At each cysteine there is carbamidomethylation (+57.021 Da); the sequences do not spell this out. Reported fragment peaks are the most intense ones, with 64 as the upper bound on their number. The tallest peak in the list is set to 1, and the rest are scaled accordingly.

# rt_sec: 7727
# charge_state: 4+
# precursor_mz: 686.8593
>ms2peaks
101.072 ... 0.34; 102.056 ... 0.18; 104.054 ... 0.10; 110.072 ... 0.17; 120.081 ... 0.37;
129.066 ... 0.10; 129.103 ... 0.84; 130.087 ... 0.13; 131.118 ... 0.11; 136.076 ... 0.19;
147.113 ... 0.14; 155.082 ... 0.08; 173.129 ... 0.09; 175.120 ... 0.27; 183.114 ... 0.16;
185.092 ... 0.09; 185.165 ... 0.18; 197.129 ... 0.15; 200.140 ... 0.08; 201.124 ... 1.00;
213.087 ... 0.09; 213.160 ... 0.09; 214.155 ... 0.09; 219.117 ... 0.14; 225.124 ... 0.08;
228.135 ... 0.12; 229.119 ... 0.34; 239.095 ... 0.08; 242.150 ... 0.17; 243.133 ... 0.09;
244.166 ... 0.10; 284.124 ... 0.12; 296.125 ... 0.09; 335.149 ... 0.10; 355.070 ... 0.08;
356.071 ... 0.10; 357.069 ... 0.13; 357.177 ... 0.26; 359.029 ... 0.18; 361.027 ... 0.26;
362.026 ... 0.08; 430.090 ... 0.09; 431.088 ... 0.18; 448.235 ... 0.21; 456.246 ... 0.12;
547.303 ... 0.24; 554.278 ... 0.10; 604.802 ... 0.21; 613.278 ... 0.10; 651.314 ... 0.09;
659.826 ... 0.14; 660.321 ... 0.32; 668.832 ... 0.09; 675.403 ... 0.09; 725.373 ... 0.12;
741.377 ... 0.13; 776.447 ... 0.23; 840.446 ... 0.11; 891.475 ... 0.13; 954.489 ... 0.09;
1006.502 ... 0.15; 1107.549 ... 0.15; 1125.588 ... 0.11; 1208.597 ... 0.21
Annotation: 175.120 (y1+); 335.149 (y2+); 448.235 (y3+); 547.303 (y4+); 675.403 (y5+); 776.447 (y6+); 891.475 (y7+); 1006.502 (y8+); 1107.549 (y9+); 554.278 (y9++); 1208.597 (y10+); 604.802 (y10++); 668.832 (y11++); 725.373 (y12++); 229.119 (b2+); 357.177 (b3+); 456.246 (b4+); 954.489 (b9+); 659.826 (y11-H2O++); 660.321 (y11-NH3++); 201.124 (a2+); 155.082 (internal PG); 185.165 (internal VI-CO); 200.140 (internal QV-CO); 213.160 (internal VI); 214.155 (internal LQ-CO); 225.124 (internal LE-H2O); 228.135 (internal QV); 242.150 (internal LQ); 243.133 (internal LE); 284.124 (internal PGE); 101.072 (imm. Q); 102.056 (imm. E)
Peptide: DLQVKPGESLEVIQTTDDTKVLCR
Confidence: confident, 99%
Modifications: only the fixed ones
Elemental formula: C116H198N32O42S
Calculated mass: 2743.4062 Da
Matched intensity: 56%
Source protein: FYN-binding protein 1 (FYB1, O15117)
Taxon: Homo sapiens
Measured neutral mass: 2743.408 Da

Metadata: The biological source of the sample is Homo sapiens. Experimental condition: material: peripheral blood mononuclear cells; treatment: inflammatory stimulation plus dexamethasone; extract: nuclear proteins; method: Q Exactive LC-MS/MS. Cleaved with trypsin. Fragment ions were generated by HCD.